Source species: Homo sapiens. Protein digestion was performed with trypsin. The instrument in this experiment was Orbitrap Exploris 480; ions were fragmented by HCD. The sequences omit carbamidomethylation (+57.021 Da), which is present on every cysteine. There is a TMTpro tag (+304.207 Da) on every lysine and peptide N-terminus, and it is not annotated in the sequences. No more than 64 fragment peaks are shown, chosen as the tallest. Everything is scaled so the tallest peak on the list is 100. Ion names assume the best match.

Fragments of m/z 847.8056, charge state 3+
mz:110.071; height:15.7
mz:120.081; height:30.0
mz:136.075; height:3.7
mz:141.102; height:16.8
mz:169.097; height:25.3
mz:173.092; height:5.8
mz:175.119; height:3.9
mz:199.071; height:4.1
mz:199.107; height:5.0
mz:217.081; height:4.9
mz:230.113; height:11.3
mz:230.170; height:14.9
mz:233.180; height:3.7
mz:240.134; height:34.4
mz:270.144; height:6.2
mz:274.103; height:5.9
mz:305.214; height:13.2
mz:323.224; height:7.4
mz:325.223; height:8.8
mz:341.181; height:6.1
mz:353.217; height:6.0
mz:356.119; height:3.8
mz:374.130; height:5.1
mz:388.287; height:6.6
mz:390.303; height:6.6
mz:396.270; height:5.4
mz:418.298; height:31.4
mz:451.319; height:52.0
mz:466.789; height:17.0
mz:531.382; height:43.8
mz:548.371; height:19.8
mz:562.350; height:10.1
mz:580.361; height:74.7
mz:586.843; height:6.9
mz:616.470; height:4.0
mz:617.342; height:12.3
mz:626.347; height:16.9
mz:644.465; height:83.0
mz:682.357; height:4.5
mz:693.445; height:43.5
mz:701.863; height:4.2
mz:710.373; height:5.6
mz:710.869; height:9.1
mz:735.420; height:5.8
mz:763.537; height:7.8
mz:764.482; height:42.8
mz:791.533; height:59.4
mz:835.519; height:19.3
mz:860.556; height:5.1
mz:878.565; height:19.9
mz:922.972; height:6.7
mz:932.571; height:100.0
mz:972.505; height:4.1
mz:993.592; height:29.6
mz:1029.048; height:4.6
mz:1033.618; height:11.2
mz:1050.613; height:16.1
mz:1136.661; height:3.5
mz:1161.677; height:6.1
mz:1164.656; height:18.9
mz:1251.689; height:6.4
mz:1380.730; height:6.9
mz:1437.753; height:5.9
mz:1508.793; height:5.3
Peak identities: 451.319 y1, 580.361 y2, 693.445 y3, 764.482 y4, 835.519 y5, 932.571 y6, 466.789 y6 2+, 1033.618 y7, 1161.677 y9, 418.298 b1, 531.382 b2, 644.465 b3, 791.533 b4, 878.565 b5, 993.592 b6, 1050.613 b7, 1164.656 b8, 1251.689 b9, 1380.730 b10, 1437.753 b11, 1508.793 b12, 562.350 y2-H2O, 860.556 b5-H2O, 390.303 a1, 616.470 a3, 763.537 a4, 1136.661 a8, 141.102 internal PA-CO, 169.097 internal PA, 173.092 internal AT, 199.071 internal SQ(+0.98)-H2O, 199.107 internal TP, 217.081 internal SQ(+0.98), 230.113 internal GAT, 240.134 internal PAA, 270.144 internal ATP, 274.103 internal SQ(+0.98)G, 341.181 internal ATPA, 353.217 internal PAAI, 374.130 internal SDGN, 120.081 immonium F, 305.214 cleaved tag
Best candidate: LLLFSDGNSQ(+0.98)GATPAAIEK
Est. probability: 0.99
Share of listed intensity explained: 84%
Cleavages seen: 18 of 18
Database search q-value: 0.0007
Protein: Collagen alpha-1(VI) chain (COL6A1, P12109)
Residues: 939-957
Taxon: Homo sapiens
Order not shown by the fragments: none